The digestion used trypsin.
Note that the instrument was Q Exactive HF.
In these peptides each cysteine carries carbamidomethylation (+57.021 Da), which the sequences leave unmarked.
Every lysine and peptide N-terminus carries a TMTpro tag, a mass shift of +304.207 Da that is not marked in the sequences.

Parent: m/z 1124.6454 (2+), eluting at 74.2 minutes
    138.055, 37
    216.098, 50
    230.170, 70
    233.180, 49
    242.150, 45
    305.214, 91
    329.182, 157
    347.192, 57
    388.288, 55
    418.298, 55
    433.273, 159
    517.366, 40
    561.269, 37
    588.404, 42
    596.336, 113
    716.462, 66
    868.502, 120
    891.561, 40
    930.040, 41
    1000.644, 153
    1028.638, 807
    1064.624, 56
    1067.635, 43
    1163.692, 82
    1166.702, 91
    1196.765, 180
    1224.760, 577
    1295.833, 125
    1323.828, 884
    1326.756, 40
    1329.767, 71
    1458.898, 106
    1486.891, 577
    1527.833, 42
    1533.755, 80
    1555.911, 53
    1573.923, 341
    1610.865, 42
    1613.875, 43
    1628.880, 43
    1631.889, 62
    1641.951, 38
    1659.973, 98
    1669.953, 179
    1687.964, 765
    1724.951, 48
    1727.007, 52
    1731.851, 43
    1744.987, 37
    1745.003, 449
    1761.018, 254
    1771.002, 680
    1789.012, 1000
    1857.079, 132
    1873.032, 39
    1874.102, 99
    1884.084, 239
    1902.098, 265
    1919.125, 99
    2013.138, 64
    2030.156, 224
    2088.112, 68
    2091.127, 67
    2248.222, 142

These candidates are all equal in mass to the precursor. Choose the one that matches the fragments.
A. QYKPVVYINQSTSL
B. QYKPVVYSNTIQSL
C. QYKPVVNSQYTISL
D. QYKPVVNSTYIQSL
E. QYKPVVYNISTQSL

B fits best.

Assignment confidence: 99%
Assigned peaks: 216.098 int(NT), 242.150 int(IQ), 305.214 tag ion, 329.182 y3-18, 347.192 y3, 433.273 b1, 596.336 b2, 1000.644 a3, 1028.638 b3, 1196.765 a5, 1224.760 b5, 1295.833 a6, 1323.828 b6, 1458.898 a7, 1486.891 b7, 1555.911 b8-18, 1573.923 b8, 1659.973 a9, 1669.953 b9-18, 1687.964 b9, 1761.018 a10, 1771.002 b10-18, 1789.012 b10, 1874.102 a11, 1884.084 b11-18, 1902.098 b11, 2013.138 b12-17, 2030.156 b12